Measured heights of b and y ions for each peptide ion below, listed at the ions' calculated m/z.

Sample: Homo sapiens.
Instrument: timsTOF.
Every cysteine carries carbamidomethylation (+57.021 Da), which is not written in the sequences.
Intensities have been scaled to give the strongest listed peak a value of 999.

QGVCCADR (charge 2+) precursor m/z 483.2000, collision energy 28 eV
* 285.1557,424 b3
* 290.1459,424 y2
* 361.1830,444 y3
* 445.1864,320 b4
* 521.2137,999 y4
* 681.2443,594 y5
* 780.3127,431 y6
* 837.3342,548 y7

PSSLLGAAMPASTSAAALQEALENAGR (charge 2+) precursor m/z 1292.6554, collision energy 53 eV
* 498.2922,471 b5
* 659.3471,999 y6
* 697.3879,910 b8
* 828.4284,755 b9
* 996.5182,463 b11
* 1171.6066,252 y11
* 1184.5980,317 b13
* 1242.6437,244 y12
* 1588.7925,471 y16

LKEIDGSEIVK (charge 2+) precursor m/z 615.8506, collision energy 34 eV
* 242.1863,586 b2
* 246.1812,561 y2
* 359.2653,532 y3
* 371.2289,696 b3
* 484.3130,303 b4
* 488.3079,418 y4
* 575.3399,189 y5
* 599.3399,353 b5
* 632.3614,477 y6
* 743.3934,437 b7
* 747.3883,999 y7
* 860.4724,676 y8
* 872.4360,383 b8
* 985.5201,646 b9
* 989.5150,895 y9
* 1084.5885,159 b10
* 1117.6100,249 y10

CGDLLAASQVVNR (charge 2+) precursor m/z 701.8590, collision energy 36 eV
* 218.0594,191 b2
* 289.1619,264 y2
* 333.0863,865 b3
* 388.2303,598 y3
* 446.1704,325 b4
* 487.2987,170 y4
* 559.2545,304 b5
* 615.3573,343 y5
* 630.2916,307 b6
* 701.3287,291 b7
* 702.3893,756 y6
* 773.4265,811 y7
* 788.3607,240 b8
* 844.4636,999 y8
* 957.5476,291 y9
* 1015.4877,91 b10
* 1070.6317,237 y10
* 1114.5562,118 b11
* 1185.6586,106 y11
* 1242.6801,85 y12

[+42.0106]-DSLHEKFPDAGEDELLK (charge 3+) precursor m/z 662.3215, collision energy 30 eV
* 260.1969,524 y2
* 495.2198,206 b4
* 498.7429,512 b8(2+)
* 502.3235,487 y4
* 543.7693,606 y10(2+)
* 591.7749,756 b10(2+)
* 617.3505,293 y5
* 620.2856,412 b11(2+)
* 624.2624,362 b5
* 681.3510,275 y12(2+)
* 684.8069,537 b12(2+)
* 742.3204,837 b13(2+)
* 745.8723,262 y13(2+)
* 746.3931,356 y6
* 752.3574,306 b6
* 803.4146,999 y7
* 806.8417,443 b14(2+)
* 814.4017,418 y14(2+)
* 863.3837,293 b15(2+)
* 870.9438,493 y15(2+)
* 874.4517,506 y8
* 899.4258,899 b7
* 989.4786,531 y9
* 1086.5314,493 y10
* 1111.5055,219 b9